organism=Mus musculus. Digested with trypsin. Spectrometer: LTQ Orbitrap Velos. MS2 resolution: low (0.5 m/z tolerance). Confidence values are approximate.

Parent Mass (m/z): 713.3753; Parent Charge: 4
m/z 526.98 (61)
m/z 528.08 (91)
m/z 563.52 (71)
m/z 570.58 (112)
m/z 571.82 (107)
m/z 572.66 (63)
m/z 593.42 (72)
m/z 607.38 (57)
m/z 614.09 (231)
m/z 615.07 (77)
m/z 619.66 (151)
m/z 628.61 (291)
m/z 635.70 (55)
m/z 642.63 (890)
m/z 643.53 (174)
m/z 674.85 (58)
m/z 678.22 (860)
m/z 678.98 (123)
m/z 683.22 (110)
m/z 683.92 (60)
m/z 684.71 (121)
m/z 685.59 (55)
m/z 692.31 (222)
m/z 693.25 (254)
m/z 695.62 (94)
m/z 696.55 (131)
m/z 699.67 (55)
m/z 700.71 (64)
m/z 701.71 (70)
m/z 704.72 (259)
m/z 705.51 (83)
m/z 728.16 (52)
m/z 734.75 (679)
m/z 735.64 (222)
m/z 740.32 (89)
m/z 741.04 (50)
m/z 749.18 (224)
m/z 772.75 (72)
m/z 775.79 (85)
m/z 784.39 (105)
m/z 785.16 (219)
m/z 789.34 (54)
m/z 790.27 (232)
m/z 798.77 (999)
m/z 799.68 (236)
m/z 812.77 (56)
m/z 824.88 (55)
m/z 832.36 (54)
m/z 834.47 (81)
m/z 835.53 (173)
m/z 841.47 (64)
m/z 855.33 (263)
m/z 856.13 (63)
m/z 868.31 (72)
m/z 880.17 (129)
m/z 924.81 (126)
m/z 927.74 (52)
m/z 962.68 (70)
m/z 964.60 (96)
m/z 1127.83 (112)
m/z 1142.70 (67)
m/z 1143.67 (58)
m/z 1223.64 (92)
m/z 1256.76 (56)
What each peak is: 528.08 -> y9++; 614.09 -> y11++; 642.63 -> y12++; 678.22 -> y13++; 734.75 -> y14++; 798.77 -> y15++; 855.33 -> y16++; 570.58 -> y16+++; 962.68 -> y18++; 1256.76 -> y23++; 1142.70 -> b10; 628.61 -> b11++; 692.31 -> b12++; 749.18 -> b13++; 784.39 -> b14++; 841.47 -> b16++; 1143.67 -> b10 isotope
Proposed peptides:
#1 LPKNETDESQIQLAGGDVELPRELAK [confident]
Theoretical neutral mass: 2849.4771 Da; Mass error: -1.7 ppm; Explained intensity: 52%; Backbone bonds with an ion: 10 of 25; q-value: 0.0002; Protein match: Complexin-3 (Cplx3, Q8R1B5); Residues: 82-107; Organism: Mus musculus; Neutral mass: 2849.472 Da; Residues whose order the peaks leave open: L1-K3, N4-E8, S9-Q10, V18-K26